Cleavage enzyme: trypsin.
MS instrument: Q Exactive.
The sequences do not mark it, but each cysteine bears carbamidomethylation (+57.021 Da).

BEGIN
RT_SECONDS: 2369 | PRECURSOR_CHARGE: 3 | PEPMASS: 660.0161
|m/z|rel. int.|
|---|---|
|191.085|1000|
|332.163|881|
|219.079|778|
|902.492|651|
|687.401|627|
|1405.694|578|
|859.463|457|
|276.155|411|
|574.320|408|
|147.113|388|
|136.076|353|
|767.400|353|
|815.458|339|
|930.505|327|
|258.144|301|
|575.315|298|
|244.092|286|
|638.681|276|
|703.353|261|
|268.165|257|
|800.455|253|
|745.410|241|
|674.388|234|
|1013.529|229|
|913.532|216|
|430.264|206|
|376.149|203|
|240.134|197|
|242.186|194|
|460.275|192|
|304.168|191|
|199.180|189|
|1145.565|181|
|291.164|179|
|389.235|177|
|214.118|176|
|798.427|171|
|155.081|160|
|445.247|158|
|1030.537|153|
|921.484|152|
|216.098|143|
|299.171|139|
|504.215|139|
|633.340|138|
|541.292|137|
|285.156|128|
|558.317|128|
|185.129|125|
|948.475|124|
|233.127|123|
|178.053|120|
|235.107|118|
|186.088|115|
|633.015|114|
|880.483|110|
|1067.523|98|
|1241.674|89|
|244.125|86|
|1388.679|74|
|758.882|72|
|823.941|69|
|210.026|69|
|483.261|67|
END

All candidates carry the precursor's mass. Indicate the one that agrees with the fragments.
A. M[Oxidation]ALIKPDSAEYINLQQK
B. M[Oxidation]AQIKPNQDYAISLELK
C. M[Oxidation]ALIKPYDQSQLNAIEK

Option C. b and y ions that find a matching peak: 9 for A, 4 for B and 18 for C.

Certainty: secure, 99%
Assigned peaks: 136.076 = Imm-Y, 147.113 = y1, 155.081 = b2-CH4SO, 185.129 = internal AL, 186.088 = internal NA, 191.085 = a2, 216.098 = internal QS, 219.079 = b2, 242.186 = internal IK, 244.092 = internal DQ, 258.144 = y2-H2O, 268.165 = b3-CH4SO, 276.155 = y2, 299.171 = internal LNA, 304.168 = a3, 332.163 = b3, 376.149 = internal PYD, 389.235 = y3, 445.247 = b4, 460.275 = y4, 574.320 = y5, 638.681 = prec-CH4SO^3, 687.401 = y6, 703.353 = y12^2, 758.882 = y13-NH3^2, 767.400 = y13^2, 798.427 = y7-NH3, 815.458 = y7, 823.941 = y14^2, 880.483 = y15^2, 902.492 = y8, 948.475 = b8, 1013.529 = y9-NH3, 1145.565 = y10, 1388.679 = y12-NH3, 1405.694 = y12
Likely interfering peptide: VNAYYKDNVLLEQPSVK (3+), giving 214.118 = b2, 285.156 = b3, 430.264 = y4, 800.455 = y7, 913.532 = y8, 1241.674 = y11